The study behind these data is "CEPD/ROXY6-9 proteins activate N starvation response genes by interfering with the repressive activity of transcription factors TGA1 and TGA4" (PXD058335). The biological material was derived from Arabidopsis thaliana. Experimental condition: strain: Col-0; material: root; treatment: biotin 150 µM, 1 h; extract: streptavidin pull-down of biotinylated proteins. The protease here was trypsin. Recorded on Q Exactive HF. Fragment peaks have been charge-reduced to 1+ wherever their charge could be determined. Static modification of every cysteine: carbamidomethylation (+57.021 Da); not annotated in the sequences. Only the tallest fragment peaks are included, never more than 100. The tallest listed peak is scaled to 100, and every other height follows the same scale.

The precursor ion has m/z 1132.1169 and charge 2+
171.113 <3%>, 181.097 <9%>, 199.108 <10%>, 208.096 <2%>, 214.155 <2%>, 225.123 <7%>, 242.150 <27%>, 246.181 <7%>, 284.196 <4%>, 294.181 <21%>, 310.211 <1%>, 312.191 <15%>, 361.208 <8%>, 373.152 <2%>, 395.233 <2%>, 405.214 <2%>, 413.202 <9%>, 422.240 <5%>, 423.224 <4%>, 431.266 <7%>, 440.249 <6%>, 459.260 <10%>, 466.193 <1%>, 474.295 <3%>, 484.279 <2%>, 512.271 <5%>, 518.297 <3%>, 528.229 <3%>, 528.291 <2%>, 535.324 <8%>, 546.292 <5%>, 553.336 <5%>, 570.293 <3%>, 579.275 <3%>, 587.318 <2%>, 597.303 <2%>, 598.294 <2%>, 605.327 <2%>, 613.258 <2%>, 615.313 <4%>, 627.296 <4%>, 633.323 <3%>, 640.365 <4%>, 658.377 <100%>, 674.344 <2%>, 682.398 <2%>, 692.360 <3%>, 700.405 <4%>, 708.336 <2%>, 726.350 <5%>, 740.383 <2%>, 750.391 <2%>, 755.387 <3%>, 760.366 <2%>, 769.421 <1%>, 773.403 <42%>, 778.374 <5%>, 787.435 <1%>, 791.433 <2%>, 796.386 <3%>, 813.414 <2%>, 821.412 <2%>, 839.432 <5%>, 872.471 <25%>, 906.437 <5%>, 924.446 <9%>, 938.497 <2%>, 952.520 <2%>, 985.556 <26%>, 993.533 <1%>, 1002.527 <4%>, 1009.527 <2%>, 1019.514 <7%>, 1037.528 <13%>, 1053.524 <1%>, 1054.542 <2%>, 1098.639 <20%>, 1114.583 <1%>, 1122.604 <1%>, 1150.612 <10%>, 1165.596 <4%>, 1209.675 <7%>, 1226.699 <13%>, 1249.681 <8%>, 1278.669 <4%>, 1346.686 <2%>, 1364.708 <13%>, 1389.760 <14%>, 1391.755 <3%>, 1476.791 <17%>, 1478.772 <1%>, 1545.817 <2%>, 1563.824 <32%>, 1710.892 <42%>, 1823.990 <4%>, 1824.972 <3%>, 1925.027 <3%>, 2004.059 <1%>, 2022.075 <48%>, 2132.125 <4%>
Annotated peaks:
y_2 +VK	246.181
y_3 +D	361.208
y_4 +L	474.295
y_6 +PS	658.377
y_7 +D	773.403
y_8 +V	872.471
y_9 +L	985.556
y_10 +L	1098.639
y_11 +Q	1226.699
y_12 +Y	1389.760
y_13 +S	1476.791
y_14 +S	1563.824
y_15 +F	1710.892
y_16 +I	1823.990
y_17 +T	1925.027
y_18 +P	2022.075
b_2 +LQ	242.150
b_4 +PT	440.249
b_5 +I	553.336
b_6 +F	700.405
b_7 +S	787.435
b_9 +SY	1037.528
b_10 +Q	1165.596
b_11 +L	1278.669
b_12 +L	1391.755
y_6-H2O	640.365
y_7-H2O	755.387
y_11-NH3	1209.675
y_14-H2O	1545.817
y_18-H2O	2004.059
y_19-H2O	2132.125
b_2-NH3	225.123
b_4-H2O	422.240
b_4-NH3	423.224
b_5-H2O	535.324
b_6-H2O	682.398
b_7-H2O	769.421
b_9-H2O	1019.514
a_2	214.155
a_9	1009.527
internal PT-CO	171.113
internal PT-H2O	181.097
internal PT	199.108
internal PTI-H2O	294.181
internal PTI	312.191
internal YQL	405.214
internal DPSL	413.202
internal PTIF	459.260
internal SSYQ	466.193
internal PSLDV	512.271
internal YQLL	518.297
internal PTIFS	546.292
internal PTIFSS	633.323
Match: LQPTIFSSYQLLVDPSLDVK (prob. 0.99)
Modified residues: none; Formula: C105H167N23O32; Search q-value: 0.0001; Precursor neutral mass: 2262.219 Da; Stretches of unproven order: L1-Q2, P15-S16, V19-K20